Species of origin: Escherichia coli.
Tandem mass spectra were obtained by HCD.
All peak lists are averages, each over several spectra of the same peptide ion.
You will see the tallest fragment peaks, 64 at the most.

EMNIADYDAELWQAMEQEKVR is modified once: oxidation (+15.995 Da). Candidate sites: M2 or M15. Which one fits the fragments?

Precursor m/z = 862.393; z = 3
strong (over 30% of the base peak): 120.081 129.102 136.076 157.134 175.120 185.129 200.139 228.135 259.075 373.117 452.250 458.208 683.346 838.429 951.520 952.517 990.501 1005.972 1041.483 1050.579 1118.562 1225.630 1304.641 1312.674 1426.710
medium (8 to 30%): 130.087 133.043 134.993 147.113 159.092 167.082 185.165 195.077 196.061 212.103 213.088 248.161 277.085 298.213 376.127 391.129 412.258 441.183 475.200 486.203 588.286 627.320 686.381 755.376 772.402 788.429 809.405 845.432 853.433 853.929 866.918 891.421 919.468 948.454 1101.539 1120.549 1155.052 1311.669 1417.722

Result: site M2, EM[+15.9949]NIADYDAELWQAMEQEKVR. A modification at M2 accounts for y8+ at 990.501, y17++ at 1041.483 and y9+ at 1118.562, whereas one at M15 does not.

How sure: confident, 99%
Peak assignments: 175.120 = y1+ | 788.429 = y6+ | 919.468 = y7+ | 990.501 = y8+ | 1118.562 = y9+ | 1304.641 = y10+ | 1417.722 = y11+ | 809.405 = y13++ | 866.918 = y14++ | 948.454 = y15++ | 1005.972 = y16++ | 1041.483 = y17++ | 1155.052 = y19++ | 277.085 = b2+ | 391.129 = b3+ | 1101.539 = y9-NH3+ | 213.088 = b2-CH4SO+ | 259.075 = b2-H2O+ | 373.117 = b3-H2O+ | 486.203 = b4-H2O+ | 136.076 = Imm-Y | 159.092 = Imm-W